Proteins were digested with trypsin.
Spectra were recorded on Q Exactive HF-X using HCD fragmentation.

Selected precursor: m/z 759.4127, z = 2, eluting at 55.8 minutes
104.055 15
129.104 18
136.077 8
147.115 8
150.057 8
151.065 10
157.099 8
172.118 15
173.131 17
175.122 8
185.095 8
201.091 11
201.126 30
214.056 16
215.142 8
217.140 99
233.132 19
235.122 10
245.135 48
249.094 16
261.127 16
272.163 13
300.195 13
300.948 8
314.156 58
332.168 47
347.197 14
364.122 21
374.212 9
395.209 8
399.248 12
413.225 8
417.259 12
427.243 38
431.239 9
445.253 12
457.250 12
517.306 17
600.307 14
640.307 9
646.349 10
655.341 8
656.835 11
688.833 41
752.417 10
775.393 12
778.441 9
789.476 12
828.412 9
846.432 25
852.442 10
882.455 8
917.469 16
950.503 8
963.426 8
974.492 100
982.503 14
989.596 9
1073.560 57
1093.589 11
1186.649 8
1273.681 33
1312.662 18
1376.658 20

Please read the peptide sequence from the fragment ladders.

The precursor ion at m/z 759.4127 carries charge 2+, so its neutral mass is 1516.811 Da.

From the C-terminus, the y series, with water plus one proton (19.018) as its origin:
y1 147.115: +128.097 = K
y3 347.197: +200.082 = a gap, perhaps A + E
y5 517.306: +170.109 = a gap, perhaps A + V, or G + L/I
y6 646.349: +129.043 = E
y7 775.393: +129.044 = E
y8 846.432: +71.039 = A
y9 917.469: +71.037 = A
y10 974.492: +57.023 = G
y11 1073.560: +99.068 = V
y12 1186.649: +113.089 = L/I
y13 1273.681: +87.032 = S
Delta mass, final y ion to intact peptide (MH+): 244.14 = a gap, perhaps F + P, or L/I + M

b-ion series, N-terminus onward, starting at 1.007 (a proton):
b2 245.135: +244.128 = a gap, perhaps F + P, or L/I + M
b3 332.168: +87.033 = S
b4 445.253: +113.085 = L/I

These steps get as far as <244.128>SLVGAAEE<170.109><200.082>K, leaving the gaps open. I and L are not distinguished.

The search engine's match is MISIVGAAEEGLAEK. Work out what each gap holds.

244.128: MI, 244.125 by calculation
170.109: GL, 170.106 by calculation
200.082: AE, 200.080 by calculation
Total: 1516.781 Da calculated, 1516.811 Da from the precursor.

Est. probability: 0.90
Assigned peaks: 104.055 (Imm-M) | 129.104 (y1-H2O) | 147.115 (y1) | 157.099 (int VG) | 173.131 (int IS-CO) | 201.091 (int AE) | 201.126 (int IS) | 217.140 (a2) | 245.135 (b2) | 300.195 (int SIV) | 314.156 (b3-H2O) | 332.168 (b3) | 347.197 (y3) | 417.259 (a4) | 427.243 (b4-H2O) | 445.253 (b4) | 517.306 (y5) | 646.349 (y6) | 775.393 (y7) | 846.432 (y8) | 917.469 (y9) | 974.492 (y10) | 1073.560 (y11) | 1186.649 (y12) | 1273.681 (y13)